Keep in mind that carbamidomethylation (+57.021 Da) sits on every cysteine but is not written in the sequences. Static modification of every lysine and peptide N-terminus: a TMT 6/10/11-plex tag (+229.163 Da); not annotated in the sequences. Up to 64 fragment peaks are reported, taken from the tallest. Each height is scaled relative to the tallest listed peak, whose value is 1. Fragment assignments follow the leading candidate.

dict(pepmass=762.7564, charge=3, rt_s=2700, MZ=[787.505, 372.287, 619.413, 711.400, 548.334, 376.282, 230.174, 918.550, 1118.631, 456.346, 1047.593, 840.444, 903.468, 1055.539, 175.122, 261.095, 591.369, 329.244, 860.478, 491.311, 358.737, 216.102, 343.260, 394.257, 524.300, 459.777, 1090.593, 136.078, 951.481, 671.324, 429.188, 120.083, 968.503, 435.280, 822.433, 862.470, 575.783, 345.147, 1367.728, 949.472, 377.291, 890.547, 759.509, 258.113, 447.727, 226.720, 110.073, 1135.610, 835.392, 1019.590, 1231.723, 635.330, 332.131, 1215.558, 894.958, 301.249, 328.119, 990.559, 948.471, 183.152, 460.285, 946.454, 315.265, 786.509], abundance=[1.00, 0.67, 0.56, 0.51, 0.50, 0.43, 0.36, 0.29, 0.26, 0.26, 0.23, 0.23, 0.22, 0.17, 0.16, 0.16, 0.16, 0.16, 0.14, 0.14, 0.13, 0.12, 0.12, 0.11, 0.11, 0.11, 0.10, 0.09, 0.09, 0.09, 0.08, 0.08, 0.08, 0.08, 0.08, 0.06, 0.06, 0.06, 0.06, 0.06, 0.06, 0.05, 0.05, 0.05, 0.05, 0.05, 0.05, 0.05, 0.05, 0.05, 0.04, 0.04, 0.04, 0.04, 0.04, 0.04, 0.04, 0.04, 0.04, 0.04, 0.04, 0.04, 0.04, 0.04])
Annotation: 136.08 is immonium Y | 216.10 is int SQ | 230.17 is cleaved tag | 258.11 is int QE | 261.10 is int ME | 315.27 is a1+ | 332.13 is int AME | 343.26 is b1+ | 345.15 is int SQE | 376.28 is y1+ | 377.29 is y1+ M+1 | 429.19 is int PAME | 456.35 is b2+ | 491.31 is y2+ | 548.33 is y3+ | 619.41 is b3+ | 711.40 is y4+ | 759.51 is a5+ | 787.51 is b5+ | 822.43 is y5-H2O+ | 840.44 is y5+ | 890.55 is a6+ | 918.55 is b6+ | 951.48 is y6-NH3+ | 968.50 is y6+ | 1019.59 is a7+ | 1047.59 is b7+ | 1055.54 is y7+ | 1118.63 is b8+ | 1231.72 is b9+
Matches: {"LIYPAMEALSQEYGDK": 0.99}
Modifications: only the fixed ones; Molecular formula: C98[13C]8H166N20[15N]2O31S; Theoretical neutral mass: 2285.2019 Da; Error: +19.9 ppm; Matched intensity: 66%

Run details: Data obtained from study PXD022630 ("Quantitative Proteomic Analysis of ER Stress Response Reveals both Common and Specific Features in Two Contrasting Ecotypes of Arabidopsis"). Sample from Arabidopsis thaliana. Recorded for this sample: material: whole seedlings. Digest: trypsin. Instrument: Q Exactive; fragmentation: HCD.